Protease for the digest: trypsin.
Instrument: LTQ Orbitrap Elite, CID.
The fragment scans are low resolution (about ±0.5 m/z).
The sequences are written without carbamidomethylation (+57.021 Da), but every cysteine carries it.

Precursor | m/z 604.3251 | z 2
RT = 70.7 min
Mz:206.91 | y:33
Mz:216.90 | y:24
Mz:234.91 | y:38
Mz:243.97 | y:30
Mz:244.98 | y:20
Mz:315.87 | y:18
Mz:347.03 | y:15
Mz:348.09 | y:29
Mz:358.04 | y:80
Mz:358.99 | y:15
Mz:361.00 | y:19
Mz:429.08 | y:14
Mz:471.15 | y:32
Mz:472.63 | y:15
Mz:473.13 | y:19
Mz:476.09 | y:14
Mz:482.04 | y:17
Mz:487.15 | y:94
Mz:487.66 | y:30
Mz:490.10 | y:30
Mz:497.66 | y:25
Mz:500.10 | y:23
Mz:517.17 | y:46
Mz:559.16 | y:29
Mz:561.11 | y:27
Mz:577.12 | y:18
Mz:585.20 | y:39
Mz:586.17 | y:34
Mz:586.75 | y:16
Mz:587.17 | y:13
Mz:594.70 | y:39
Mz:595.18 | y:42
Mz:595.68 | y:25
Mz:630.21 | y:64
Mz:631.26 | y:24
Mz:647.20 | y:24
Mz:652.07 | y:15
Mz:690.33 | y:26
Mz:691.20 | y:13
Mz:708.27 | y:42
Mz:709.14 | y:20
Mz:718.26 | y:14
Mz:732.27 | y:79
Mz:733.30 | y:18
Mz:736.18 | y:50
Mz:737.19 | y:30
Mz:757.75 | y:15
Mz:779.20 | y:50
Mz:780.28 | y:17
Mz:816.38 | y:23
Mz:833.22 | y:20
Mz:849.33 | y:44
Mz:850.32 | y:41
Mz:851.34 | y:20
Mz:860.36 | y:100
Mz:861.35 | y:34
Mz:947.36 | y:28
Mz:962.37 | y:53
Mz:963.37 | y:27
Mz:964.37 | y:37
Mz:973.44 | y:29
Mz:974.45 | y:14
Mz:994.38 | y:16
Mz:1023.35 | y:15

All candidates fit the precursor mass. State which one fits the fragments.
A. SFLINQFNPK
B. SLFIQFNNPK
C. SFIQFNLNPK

Best fit: C
b and y ions matched: 10 for A, 9 for B and 15 for C.

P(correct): 0.99
Ion assignments: 206.91 [a2], 216.90 [b2-H2O], 234.91 [b2], 243.97 [y2], 348.09 [b3], 358.04 [y3], 358.99 [y3 isotope], 471.15 [y4], 476.09 [b4], 487.15 [y8²⁺], 585.20 [y5], 595.18 [precursor-H2O²⁺], 732.27 [y6], 733.30 [y6 isotope], 833.22 [b7-NH3], 860.36 [y7], 861.35 [y7 isotope], 947.36 [b8-NH3], 964.37 [b8], 973.44 [y8], 974.45 [y8 isotope]